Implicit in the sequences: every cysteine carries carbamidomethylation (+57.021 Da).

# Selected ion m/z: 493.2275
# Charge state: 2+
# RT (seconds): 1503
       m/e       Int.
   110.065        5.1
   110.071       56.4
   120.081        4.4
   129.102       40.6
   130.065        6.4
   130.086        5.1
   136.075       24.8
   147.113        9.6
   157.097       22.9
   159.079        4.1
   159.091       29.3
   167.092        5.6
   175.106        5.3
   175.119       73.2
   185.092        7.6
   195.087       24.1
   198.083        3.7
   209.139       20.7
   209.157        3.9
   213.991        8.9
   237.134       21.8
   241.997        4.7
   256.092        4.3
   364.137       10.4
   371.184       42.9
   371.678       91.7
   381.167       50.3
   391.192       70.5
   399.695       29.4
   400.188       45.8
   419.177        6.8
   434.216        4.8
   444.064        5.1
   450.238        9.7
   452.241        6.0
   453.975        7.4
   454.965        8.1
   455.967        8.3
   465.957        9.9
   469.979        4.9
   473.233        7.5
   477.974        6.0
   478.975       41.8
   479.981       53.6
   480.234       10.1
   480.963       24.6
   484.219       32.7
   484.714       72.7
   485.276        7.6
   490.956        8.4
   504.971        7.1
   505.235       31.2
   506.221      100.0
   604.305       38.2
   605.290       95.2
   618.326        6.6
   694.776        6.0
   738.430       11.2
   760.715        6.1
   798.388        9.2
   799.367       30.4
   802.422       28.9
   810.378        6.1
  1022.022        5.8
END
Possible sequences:
1. WGHVN(+0.98)TDR - 0.99
PTMs: deamidation on N5
Elemental formula: C42H60N14O14
Monoisotopic mass: 984.4413 Da
Protein: Corepressor interacting with RBPJ 1 (CIR1, Q86X95)
Position in protein: 134-141
Ion assignments:
- immonium H, 110.071
- immonium W, 159.091
- internal GH-CO, 167.092
- y1, 175.119
- internal GH, 195.087
- internal HV-CO, 209.139
- internal HV, 237.134
- y6++, 371.678
- b3, 381.167
- y3, 391.192
- y7++, 400.188
- a4, 452.241
- b4, 480.234
- parent-H2O++, 484.219
- parent-NH3++, 484.714
- y4, 506.221
- y5, 605.290
- y7, 799.367

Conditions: Species sampled: Homo sapiens. Enzymatic digestion was performed using trypsin. Fragmentation mode: HCD.